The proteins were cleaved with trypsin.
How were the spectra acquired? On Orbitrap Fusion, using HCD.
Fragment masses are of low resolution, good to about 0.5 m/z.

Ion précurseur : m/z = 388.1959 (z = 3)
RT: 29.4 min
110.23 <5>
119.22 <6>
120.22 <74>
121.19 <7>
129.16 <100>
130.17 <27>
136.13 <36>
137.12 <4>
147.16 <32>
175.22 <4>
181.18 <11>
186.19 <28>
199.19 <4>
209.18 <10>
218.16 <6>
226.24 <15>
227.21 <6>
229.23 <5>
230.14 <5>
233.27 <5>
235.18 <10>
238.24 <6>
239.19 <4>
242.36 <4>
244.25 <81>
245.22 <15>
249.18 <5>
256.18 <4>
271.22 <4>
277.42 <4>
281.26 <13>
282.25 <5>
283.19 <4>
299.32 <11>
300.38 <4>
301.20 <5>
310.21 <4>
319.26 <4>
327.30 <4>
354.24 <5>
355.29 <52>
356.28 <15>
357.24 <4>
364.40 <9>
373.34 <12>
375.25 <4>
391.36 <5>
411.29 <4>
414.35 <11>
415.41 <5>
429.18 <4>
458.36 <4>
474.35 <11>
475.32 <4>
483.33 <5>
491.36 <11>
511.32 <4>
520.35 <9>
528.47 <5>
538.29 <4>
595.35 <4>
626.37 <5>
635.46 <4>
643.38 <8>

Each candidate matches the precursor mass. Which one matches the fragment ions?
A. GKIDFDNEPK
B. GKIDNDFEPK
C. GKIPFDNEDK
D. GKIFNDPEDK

B.

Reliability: 99%
Fragment annotation: y1 (147.16), y2 (244.25), y3 (373.34), y4 (520.35), y5 (635.46), y6++ (375.25), b2 (186.19), b3 (299.32), b4 (414.35), b6 (643.38), y1-H2O (129.16), y2-H2O (226.24), y3-H2O (355.29), b3-H2O (281.26), immonium F (120.22)